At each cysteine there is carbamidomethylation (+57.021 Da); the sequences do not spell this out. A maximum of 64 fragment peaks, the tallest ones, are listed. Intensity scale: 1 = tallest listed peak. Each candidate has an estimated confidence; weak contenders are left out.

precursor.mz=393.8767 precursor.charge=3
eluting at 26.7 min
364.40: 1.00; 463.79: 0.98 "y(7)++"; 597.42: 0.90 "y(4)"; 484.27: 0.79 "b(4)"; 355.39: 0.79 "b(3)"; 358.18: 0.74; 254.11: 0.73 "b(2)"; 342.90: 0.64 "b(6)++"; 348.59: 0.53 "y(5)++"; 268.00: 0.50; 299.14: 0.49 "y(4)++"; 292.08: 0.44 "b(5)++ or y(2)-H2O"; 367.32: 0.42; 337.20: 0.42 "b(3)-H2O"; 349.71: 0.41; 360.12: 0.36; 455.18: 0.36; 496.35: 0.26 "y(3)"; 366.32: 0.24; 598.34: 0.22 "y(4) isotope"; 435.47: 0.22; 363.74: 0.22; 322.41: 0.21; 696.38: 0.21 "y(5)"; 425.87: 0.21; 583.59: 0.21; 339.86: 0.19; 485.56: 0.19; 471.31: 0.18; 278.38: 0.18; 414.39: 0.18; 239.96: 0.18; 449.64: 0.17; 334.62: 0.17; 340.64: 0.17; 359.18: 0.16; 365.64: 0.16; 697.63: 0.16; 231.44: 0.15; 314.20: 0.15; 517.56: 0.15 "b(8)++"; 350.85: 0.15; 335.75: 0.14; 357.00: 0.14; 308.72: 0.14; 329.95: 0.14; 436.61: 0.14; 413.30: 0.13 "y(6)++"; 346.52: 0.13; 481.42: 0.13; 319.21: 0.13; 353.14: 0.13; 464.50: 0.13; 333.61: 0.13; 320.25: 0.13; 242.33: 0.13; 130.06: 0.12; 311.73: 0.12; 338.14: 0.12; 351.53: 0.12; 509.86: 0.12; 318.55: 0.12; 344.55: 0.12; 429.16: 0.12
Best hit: RPTEVTWYK
Confidence: almost certain
Other contenders: none
Mods: none; Molecular formula: C55H82N14O15; Mass error: -0.1 ppm; Explained intensity: 43%; Bonds covered: 6 of 8; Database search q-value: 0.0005; Neutral mass: 1178.608 Da

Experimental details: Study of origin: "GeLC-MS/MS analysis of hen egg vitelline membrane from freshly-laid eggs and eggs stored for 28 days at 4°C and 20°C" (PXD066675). Taxonomy: Gallus gallus. Sample conditions: strain: Lohmann Tradition laying hens; material: egg vitelline membrane; time: 28 days storage; treatment: storage at 4 °C. Enzyme used for proteolysis: trypsin. Measured on LTQ Orbitrap Velos. Expect fragment mass errors of up to 0.5 m/z.